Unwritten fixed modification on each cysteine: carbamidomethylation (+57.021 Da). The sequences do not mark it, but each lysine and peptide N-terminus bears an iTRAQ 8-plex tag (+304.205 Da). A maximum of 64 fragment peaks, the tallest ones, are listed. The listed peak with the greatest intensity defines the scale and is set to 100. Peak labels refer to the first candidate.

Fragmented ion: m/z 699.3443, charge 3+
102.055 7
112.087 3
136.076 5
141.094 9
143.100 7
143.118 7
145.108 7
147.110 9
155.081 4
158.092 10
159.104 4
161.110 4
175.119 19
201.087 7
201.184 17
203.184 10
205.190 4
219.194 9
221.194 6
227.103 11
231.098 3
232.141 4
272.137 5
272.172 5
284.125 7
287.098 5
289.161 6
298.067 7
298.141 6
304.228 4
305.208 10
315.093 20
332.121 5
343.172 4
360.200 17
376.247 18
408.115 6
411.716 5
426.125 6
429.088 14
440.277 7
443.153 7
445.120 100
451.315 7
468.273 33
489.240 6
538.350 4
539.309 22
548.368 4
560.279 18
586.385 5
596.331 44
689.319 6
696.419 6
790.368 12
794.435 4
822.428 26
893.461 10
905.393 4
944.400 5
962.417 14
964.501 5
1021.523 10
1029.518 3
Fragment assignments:
mz,ion
102.055,immonium E
112.087,immonium R-17
136.076,immonium Y
155.081,internal GP
158.092,y1-17
175.119,y1
201.087,internal EA
227.103,internal PE
231.098,internal TE
232.141,y2
272.137,y3-17
284.125,internal GPE
289.161,y3
298.141,internal PEA
305.208,whole tag
343.172,y4-17
360.200,y4
440.277,a1
468.273,b1
489.240,y5
539.309,b2
560.279,y6
596.331,b3
689.319,y7
790.368,y8
794.435,a5
822.428,b5
893.461,b6
905.393,y9
944.400,y10-18
962.417,y10
964.501,b7
1021.523,b8
Sequence: YAGPEAAGLGDTEAEAGGR
Certainty: 0.99
Modified residues: only the fixed ones
Precursor error: -0.7 ppm
Matched intensity: 52%
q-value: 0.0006
Source protein: ATP-dependent RNA helicase (Ddx51, A0A0G2K4S4)
Location: 61-79
Order not fixed by the main ion series: P4-E5

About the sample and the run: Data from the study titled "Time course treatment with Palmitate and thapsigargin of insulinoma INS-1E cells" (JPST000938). The sample originates from Rattus rattus. Conditions of this sample: material: INS-1E insulinoma cells; strain: INS-1E. Digestion protease: trypsin. Peptides were fragmented with HCD and the spectra were recorded on LTQ Orbitrap Velos.